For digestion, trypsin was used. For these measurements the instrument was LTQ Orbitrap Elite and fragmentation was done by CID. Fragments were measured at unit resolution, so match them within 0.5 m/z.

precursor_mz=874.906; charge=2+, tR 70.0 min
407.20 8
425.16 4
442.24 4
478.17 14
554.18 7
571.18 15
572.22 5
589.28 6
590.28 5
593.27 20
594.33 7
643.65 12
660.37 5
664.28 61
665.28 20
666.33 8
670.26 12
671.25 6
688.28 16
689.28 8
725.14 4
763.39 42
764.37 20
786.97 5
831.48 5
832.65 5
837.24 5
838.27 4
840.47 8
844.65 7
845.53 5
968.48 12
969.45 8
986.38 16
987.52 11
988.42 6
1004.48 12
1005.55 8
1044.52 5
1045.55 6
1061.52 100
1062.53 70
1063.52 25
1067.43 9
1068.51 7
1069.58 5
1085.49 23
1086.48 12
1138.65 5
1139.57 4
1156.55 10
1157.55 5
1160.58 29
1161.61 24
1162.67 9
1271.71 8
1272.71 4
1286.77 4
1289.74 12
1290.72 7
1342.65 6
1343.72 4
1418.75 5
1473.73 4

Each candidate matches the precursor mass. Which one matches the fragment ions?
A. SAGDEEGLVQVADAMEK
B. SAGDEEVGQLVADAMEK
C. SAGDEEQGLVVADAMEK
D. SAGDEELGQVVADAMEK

Answer: B

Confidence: 0.99
Assigned peaks: 407.20 = y3, 442.24 = b5-H2O, 478.17 = y4, 571.18 = b6-H2O, 589.28 = b6, 593.27 = y5, 594.33 = y5 isotope, 660.37 = a7, 664.28 = y6, 665.28 = y6 isotope, 670.26 = b7-H2O, 688.28 = b7, 689.28 = b7 isotope, 763.39 = y7, 764.37 = y7 isotope, 831.48 = y16 2+, 968.48 = b10-H2O, 969.45 = b10-H2O isotope, 986.38 = b10, 1004.48 = y9, 1005.55 = y9 isotope, 1044.52 = y10-NH3, 1061.52 = y10, 1062.53 = y10 isotope, 1067.43 = b11-H2O, 1085.49 = b11, 1086.48 = b11 isotope, 1138.65 = b12-H2O, 1156.55 = b12, 1157.55 = b12 isotope, 1160.58 = y11, 1161.61 = y11 isotope, 1271.71 = y12-H2O or b13, 1289.74 = y12, 1290.72 = y12 isotope, 1342.65 = b14, 1343.72 = b14 isotope, 1418.75 = y13, 1473.73 = b15